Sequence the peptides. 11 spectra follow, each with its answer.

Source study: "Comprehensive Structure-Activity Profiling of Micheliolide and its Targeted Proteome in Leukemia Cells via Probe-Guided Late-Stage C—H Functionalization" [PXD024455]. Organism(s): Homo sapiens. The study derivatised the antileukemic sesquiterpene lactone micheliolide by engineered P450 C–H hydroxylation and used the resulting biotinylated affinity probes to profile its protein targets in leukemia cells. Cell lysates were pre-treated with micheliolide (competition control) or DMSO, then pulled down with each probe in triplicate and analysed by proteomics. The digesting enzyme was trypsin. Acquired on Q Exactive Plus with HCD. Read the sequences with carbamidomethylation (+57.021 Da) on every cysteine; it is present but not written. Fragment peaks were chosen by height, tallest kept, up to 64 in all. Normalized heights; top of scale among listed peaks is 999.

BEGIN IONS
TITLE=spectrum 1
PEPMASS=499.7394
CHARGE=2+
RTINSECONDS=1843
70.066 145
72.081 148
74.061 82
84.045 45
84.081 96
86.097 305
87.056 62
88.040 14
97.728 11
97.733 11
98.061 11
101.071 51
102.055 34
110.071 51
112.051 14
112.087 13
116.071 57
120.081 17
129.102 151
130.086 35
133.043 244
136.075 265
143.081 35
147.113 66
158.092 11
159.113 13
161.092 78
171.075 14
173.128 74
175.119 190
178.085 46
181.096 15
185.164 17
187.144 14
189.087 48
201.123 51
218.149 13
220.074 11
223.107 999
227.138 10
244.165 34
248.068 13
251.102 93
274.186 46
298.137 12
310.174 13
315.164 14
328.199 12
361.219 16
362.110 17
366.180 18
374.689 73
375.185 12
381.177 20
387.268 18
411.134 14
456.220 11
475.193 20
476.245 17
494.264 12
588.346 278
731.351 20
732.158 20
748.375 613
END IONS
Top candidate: SYCSNLVR
Confidence in the match: firm
Modified residues: only the fixed ones
Matched intensity: 70%
Marked peaks: 175.119 (y1+); 274.186 (y2+); 387.268 (y3+); 588.346 (y5+); 748.375 (y6+); 374.689 (y6++); 456.220 (y7++); 251.102 (b2+); 411.134 (b3+); 158.092 (y1-NH3+); 731.351 (y6-NH3+); 366.180 (y6-NH3++); 223.107 (a2+); 220.074 (internal CS-CO); 248.068 (internal CS); 315.164 (internal SNL); 362.110 (internal CSN); 475.193 (internal CSNL); 72.081 (immonium V); 86.097 (immonium L/I); 87.056 (immonium N); 112.087 (immonium R-NH3); 133.043 (immonium C(cam)); 136.075 (immonium Y)

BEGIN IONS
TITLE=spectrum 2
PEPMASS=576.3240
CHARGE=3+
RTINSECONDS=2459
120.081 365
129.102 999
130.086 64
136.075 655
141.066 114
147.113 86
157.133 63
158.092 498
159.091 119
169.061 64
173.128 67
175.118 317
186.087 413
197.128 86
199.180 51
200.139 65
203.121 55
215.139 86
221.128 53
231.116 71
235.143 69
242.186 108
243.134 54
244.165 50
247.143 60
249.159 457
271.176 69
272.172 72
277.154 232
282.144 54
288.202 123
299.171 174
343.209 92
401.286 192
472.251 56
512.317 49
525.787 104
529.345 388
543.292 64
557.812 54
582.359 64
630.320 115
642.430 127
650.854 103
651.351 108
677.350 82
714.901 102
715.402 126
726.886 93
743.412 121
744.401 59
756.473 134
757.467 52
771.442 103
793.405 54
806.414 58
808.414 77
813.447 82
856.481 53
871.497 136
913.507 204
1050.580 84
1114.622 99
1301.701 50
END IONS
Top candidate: NALKWDKDNLQILR
Confidence in the match: firm
Modified residues: none
Matched intensity: 40%
Marked peaks: 175.118 (y1+); 288.202 (y2+); 401.286 (y3+); 529.345 (y4+); 642.430 (y5+); 756.473 (y6+); 871.497 (y7+); 1114.622 (y9+); 557.812 (y9++); 650.854 (y10++); 714.901 (y11++); 771.442 (y12++); 186.087 (b2+); 299.171 (b3+); 512.317 (y4-NH3+); 169.061 (b2-NH3+); 282.144 (b3-NH3+); 158.092 (a2+); 271.176 (a3+); 543.292 (internal LKWD); 159.091 (immonium W); 651.351 (y10++ isotope); 715.402 (y11++ isotope)

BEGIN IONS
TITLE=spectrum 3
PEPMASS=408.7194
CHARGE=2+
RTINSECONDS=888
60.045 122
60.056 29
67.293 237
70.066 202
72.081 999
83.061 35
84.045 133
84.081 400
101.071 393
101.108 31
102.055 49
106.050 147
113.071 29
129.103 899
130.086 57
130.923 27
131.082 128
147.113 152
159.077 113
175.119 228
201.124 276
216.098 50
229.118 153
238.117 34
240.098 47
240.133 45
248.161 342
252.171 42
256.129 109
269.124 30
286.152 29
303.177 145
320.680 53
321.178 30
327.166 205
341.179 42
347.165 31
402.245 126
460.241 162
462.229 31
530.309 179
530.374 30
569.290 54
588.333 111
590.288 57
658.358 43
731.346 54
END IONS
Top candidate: ASQQVQR
Confidence in the match: firm
Modified residues: none
Matched intensity: 39%
Marked peaks: 175.119 (y1+); 303.177 (y2+); 402.245 (y3+); 530.309 (y4+); 658.358 (y5+); 159.077 (b2+); 286.152 (y2-NH3+); 321.178 (y5-NH3++); 269.124 (b3-H2O+); 131.082 (a2+); 60.045 (immonium S); 72.081 (immonium V); 84.045 (immonium Q-NH3); 101.071 (immonium Q)

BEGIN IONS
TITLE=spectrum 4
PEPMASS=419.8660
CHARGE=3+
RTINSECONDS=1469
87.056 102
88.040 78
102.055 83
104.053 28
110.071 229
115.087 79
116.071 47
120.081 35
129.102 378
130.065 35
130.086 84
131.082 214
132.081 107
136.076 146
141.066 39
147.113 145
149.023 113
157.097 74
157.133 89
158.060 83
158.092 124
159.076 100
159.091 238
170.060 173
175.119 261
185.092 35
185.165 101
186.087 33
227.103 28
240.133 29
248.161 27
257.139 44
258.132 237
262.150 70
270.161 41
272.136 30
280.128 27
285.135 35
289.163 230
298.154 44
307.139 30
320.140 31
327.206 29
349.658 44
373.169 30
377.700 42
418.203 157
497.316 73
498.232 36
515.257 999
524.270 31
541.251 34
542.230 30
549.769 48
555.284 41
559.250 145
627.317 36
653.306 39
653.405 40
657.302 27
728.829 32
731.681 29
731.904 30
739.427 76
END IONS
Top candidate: WKEDPSPENR
Confidence in the match: firm
Modified residues: none
Matched intensity: 48%
Marked peaks: 175.119 (y1+); 289.163 (y2+); 418.203 (y3+); 515.257 (y4+); 258.132 (y4++); 158.092 (b2++); 559.250 (b4+); 280.128 (b4++); 272.136 (y2-NH3+); 498.232 (y4-NH3+); 298.154 (b2-NH3+); 320.140 (b5-NH3++); 157.097 (internal PS-CO); 185.092 (internal PS); 227.103 (internal PE); 373.169 (internal KED); 87.056 (immonium N); 88.040 (immonium D); 102.055 (immonium E); 159.091 (immonium W)

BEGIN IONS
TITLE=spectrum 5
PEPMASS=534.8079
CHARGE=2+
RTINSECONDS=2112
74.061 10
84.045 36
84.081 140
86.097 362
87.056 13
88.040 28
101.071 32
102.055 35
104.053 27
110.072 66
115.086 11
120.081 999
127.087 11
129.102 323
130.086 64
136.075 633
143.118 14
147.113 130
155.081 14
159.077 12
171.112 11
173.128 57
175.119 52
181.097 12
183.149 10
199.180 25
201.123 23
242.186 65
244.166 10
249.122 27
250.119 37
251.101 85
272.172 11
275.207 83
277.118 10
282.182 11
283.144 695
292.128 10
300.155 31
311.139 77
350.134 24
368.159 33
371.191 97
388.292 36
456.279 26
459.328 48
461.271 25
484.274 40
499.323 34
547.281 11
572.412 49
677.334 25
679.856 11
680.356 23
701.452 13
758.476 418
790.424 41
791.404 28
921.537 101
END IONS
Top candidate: FYGELALKK
Confidence in the match: firm
Modified residues: none
Matched intensity: 84%
Marked peaks: 147.113 (y1+); 275.207 (y2+); 388.292 (y3+); 459.328 (y4+); 572.412 (y5+); 701.452 (y6+); 758.476 (y7+); 921.537 (y8+); 461.271 (y8++); 311.139 (b2+); 368.159 (b3+); 129.102 (y1-H2O+); 130.086 (y1-NH3+); 283.144 (a2+); 242.186 (internal LK); 300.155 (internal GEL); 350.134 (internal YGE); 371.191 (internal GELA); 84.045 (immonium E-H2O); 84.081 (immonium K-NH3); 86.097 (immonium L/I); 102.055 (immonium E); 120.081 (immonium F); 136.075 (immonium Y)

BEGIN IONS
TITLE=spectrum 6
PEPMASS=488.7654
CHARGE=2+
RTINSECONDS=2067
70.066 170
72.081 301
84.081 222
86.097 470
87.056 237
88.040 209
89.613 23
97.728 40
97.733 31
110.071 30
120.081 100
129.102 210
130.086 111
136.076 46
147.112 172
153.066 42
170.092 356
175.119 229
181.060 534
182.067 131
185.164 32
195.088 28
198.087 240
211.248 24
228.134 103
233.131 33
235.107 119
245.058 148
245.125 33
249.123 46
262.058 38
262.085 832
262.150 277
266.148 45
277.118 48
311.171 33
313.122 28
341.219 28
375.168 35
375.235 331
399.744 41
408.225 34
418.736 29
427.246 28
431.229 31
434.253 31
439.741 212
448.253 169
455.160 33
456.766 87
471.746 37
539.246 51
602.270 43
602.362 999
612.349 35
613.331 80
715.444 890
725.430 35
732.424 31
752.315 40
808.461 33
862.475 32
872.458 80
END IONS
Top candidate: NM(+15.99)INIISR
Confidence in the match: firm
Modified residues: oxidation on M2
Matched intensity: 54%
Marked peaks: 175.119 (y1+); 262.150 (y2+); 375.235 (y3+); 602.362 (y5+); 715.444 (y6+); 862.475 (y7+); 262.085 (b2+); 375.168 (b3+); 245.125 (y2-NH3+); 198.087 (b2-CH4SO+); 245.058 (b2-NH3+); 311.171 (b3-CH4SO+); 87.056 (a1+); 456.766 (precursor-CH4SO++); 228.134 (internal IN); 341.219 (internal INI); 86.097 (immonium L/I)

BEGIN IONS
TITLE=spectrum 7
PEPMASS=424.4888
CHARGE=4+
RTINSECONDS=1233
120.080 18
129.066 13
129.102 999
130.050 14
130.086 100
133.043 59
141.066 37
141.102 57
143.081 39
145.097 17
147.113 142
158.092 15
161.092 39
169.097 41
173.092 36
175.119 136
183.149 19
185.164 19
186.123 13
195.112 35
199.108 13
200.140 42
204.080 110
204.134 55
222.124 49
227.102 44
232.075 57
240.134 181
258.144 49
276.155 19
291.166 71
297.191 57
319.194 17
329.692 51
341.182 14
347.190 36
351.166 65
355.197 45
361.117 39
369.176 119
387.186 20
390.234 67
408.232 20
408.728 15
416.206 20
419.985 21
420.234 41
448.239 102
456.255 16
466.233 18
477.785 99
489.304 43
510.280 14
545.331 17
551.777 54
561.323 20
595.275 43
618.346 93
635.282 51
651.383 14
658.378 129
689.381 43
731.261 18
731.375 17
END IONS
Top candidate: EKEPEKPAKPLTAEK
Confidence in the match: firm
Modified residues: none
Matched intensity: 58%
Marked peaks: 147.113 (y1+); 276.155 (y2+); 347.190 (y3+); 448.239 (y4+); 561.323 (y5+); 658.378 (y6+); 329.692 (y6++); 477.785 (y9++); 258.144 (b2+); 387.186 (b3+); 129.102 (y1-H2O+); 130.086 (y1-NH3+); 240.134 (b2-H2O+); 369.176 (b3-H2O+); 466.233 (b4-H2O+); 595.275 (b5-H2O+); 510.280 (b9-H2O++); 419.985 (precursor-H2O++++); 420.234 (precursor-NH3++++); 297.191 (internal KPA); 355.197 (internal KEP); 651.383 (internal PEKPAK)

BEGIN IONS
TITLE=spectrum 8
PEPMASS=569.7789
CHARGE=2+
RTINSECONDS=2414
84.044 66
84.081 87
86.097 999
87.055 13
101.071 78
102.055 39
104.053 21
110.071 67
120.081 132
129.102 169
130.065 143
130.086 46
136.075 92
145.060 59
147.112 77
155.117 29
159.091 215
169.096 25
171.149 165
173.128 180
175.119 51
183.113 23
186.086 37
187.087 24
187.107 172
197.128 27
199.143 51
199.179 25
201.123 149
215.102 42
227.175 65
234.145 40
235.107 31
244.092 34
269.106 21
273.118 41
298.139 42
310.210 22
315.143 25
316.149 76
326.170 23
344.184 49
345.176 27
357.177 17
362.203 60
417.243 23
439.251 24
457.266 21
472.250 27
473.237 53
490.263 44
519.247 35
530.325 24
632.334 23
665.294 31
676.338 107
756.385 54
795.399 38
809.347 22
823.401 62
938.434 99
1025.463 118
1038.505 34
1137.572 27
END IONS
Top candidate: LSDFWQQSK
Confidence in the match: firm
Modified residues: none
Matched intensity: 63%
Marked peaks: 147.112 (y1+); 234.145 (y2+); 362.203 (y3+); 490.263 (y4+); 676.338 (y5+); 823.401 (y6+); 938.434 (y7+); 1025.463 (y8+); 201.123 (b2+); 316.149 (b3+); 129.102 (y1-H2O+); 130.086 (y1-NH3+); 345.176 (y3-NH3+); 472.250 (y4-H2O+); 473.237 (y4-NH3+); 183.113 (b2-H2O+); 298.139 (b3-H2O+); 173.128 (a2+); 315.143 (internal WQ); 84.044 (immonium Q-NH3); 84.081 (immonium K-NH3); 86.097 (immonium L/I); 101.071 (immonium Q); 120.081 (immonium F); 159.091 (immonium W)

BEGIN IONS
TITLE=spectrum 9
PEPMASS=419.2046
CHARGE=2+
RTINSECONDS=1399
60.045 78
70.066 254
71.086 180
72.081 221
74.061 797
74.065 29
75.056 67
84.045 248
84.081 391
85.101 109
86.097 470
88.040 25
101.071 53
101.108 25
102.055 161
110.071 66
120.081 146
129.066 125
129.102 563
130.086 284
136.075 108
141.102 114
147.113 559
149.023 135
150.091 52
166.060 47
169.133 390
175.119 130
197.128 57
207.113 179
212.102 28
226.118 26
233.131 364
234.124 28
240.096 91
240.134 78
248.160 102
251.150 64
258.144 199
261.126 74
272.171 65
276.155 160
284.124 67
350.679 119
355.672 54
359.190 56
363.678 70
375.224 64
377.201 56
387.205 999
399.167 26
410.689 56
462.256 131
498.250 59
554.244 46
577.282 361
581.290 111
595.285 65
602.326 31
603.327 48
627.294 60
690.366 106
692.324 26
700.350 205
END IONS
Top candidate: M(+15.99)LDSVEK
Confidence in the match: firm
Modified residues: oxidation on M1
Matched intensity: 56%
Marked peaks: 147.113 (y1+); 276.155 (y2+); 375.224 (y3+); 462.256 (y4+); 577.282 (y5+); 690.366 (y6+); 261.126 (b2+); 129.102 (y1-H2O+); 130.086 (y1-NH3+); 258.144 (y2-H2O+); 197.128 (b2-CH4SO+); 627.294 (b6-CH4SO+); 233.131 (a2+); 387.205 (precursor-CH4SO++); 410.689 (precursor-NH3++); 60.045 (immonium S); 72.081 (immonium V); 84.045 (immonium E-H2O); 84.081 (immonium K-NH3); 86.097 (immonium L/I); 88.040 (immonium D); 101.108 (immonium K); 102.055 (immonium E)

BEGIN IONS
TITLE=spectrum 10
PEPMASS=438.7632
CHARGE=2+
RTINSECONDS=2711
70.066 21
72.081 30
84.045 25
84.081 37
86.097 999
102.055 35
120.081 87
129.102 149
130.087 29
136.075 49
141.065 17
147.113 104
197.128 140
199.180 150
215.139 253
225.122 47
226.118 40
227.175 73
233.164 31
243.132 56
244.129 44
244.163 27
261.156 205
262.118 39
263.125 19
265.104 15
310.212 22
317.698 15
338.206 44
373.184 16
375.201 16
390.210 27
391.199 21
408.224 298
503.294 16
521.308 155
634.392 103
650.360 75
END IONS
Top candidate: ELLIFNK
Confidence in the match: good
Modified residues: none
Matched intensity: 86%
Marked peaks: 147.113 (y1+); 261.156 (y2+); 408.224 (y3+); 521.308 (y4+); 634.392 (y5+); 317.698 (y5++); 243.132 (b2+); 129.102 (y1-H2O+); 130.087 (y1-NH3+); 244.129 (y2-NH3+); 390.210 (y3-H2O+); 391.199 (y3-NH3+); 503.294 (y4-H2O+); 225.122 (b2-H2O+); 338.206 (b3-H2O+); 102.055 (a1+); 215.139 (a2+); 199.180 (internal LL-CO); 227.175 (internal LL); 262.118 (internal FN); 375.201 (internal IFN); 84.045 (immonium E-H2O); 84.081 (immonium K-NH3); 86.097 (immonium L/I); 120.081 (immonium F)

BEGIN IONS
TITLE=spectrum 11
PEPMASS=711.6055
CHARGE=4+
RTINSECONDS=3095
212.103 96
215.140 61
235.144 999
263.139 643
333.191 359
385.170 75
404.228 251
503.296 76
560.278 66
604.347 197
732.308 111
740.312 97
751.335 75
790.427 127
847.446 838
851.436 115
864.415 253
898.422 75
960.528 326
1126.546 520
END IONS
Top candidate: YVLTGRYDSAPATDGSGTALGWTVAWK
Confidence in the match: good
Modified residues: none
Matched intensity: 83%
Marked peaks: 333.191 (y2+); 404.228 (y3+); 503.296 (y4+); 604.347 (y5+); 790.427 (y6+); 847.446 (y7+); 960.528 (y8+); 263.139 (b2+); 1126.546 (b10+); 235.144 (a2+); 215.140 (internal LT); 385.170 (internal PATD)